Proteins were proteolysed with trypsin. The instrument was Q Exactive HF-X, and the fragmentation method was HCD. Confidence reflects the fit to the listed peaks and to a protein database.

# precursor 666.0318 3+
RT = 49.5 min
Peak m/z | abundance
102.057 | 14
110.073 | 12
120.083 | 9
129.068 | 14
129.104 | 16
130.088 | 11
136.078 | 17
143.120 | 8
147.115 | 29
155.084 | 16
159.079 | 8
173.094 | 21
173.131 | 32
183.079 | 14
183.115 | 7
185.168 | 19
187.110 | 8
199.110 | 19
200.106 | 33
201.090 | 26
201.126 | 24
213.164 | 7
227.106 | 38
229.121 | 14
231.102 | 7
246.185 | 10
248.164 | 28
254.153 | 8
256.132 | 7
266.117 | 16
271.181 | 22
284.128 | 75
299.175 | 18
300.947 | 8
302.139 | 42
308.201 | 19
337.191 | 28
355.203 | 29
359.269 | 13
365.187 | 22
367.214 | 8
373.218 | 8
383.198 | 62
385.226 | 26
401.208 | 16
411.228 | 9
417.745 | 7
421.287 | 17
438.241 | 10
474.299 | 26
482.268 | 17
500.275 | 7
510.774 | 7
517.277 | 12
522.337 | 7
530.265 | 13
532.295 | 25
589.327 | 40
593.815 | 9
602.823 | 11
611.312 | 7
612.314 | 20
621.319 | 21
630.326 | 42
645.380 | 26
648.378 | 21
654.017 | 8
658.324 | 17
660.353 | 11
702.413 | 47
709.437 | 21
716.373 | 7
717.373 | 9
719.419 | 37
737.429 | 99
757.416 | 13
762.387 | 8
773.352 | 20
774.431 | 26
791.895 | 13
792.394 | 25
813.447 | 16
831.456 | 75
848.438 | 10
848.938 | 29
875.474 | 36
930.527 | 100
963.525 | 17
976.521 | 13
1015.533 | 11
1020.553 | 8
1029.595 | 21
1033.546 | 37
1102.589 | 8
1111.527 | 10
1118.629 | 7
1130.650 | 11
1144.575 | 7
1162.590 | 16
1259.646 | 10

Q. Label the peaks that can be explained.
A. 147.115 y1; 248.164 y2; 385.226 y3; 532.295 y4; 645.380 y5; 774.431 y6; 875.474 y7; 438.241 y7 2+; 976.521 y8; 1033.546 y9; 517.277 y9 2+; 1162.590 y10; 1259.646 y11; 630.326 y11 2+; 308.201 b3; 421.287 b4; 522.337 b5; 737.429 b8; 963.525 b10; 1020.553 b11; 129.104 y1-H2O; 130.088 y1-NH3; 367.214 y3-H2O; 1015.533 y9-H2O; 1144.575 y10-H2O; 621.319 y11-H2O 2+; 648.378 b7-H2O; 719.419 b8-H2O; 709.437 a8; 660.353 p-NH3 3+; 256.132 int(SAP); 266.117 int(PEG-H2O); 284.128 int(PEG); 102.057 imm. E; 110.073 imm. H; 120.083 imm. F

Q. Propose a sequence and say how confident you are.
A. PPILTGSAPEGTTELFHTK
Est. probability: 99%
Other possibilities: none in contention

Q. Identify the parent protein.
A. Asparagine--tRNA ligase (asnC, A0A1D2K913, Brochothrix thermosphacta), residues 154 to 172 (other genes whose proteins hold it: 1).

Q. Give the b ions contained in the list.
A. b3, b4, b5, b8, b10 and b11.

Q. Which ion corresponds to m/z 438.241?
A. m/z 438.241 is assigned as y7 2+, that is, the last 7 residues (TELFHTK), charge 2+.

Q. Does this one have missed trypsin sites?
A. Count: 0.